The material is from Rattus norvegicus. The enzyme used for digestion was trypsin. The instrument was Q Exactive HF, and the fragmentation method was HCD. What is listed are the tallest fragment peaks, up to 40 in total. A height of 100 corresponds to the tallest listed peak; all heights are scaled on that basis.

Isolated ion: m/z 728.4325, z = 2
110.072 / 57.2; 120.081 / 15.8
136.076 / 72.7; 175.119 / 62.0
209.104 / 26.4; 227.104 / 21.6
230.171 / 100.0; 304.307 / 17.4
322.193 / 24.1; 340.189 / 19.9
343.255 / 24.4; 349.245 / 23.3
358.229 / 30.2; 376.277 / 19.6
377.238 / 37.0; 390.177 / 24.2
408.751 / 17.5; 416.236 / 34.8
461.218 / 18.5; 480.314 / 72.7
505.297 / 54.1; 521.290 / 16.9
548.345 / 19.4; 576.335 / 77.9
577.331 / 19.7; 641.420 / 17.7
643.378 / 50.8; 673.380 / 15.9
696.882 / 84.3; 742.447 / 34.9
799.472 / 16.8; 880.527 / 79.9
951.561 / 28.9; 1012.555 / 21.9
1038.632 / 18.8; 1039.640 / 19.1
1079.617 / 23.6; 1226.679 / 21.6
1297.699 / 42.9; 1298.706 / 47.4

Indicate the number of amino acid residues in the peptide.
11 residues long.

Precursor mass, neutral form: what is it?
With 1.00728 as the proton mass, (m/z − 1.00728) × 2 = 1454.850 Da.

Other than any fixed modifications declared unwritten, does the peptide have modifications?
The answer is yes: a TMT 6/10/11-plex tag on the N-terminus.

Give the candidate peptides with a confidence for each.
[TMT6plex]-FQAPPPSTLLR (0.99)

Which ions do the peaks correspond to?
120.081 immonium F
175.119 y1
230.171 whole tag
349.245 a1
377.238 b1
505.297 b2
548.345 a3
576.335 b3
673.380 b4
880.527 y8
951.561 y9
1079.617 y10

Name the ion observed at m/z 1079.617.
The identity of the m/z 1079.617 peak is y10: the last 10 residues (QAPPPSTLLR), charge 1+.

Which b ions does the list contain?
b1, b2, b3 and b4.

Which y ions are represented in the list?
y1, y8, y9 and y10.

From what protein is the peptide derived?
Similar to RIKEN cDNA 1110055N21 (Predicted) (Ints5, A6HZX2), residues 1006 to 1016.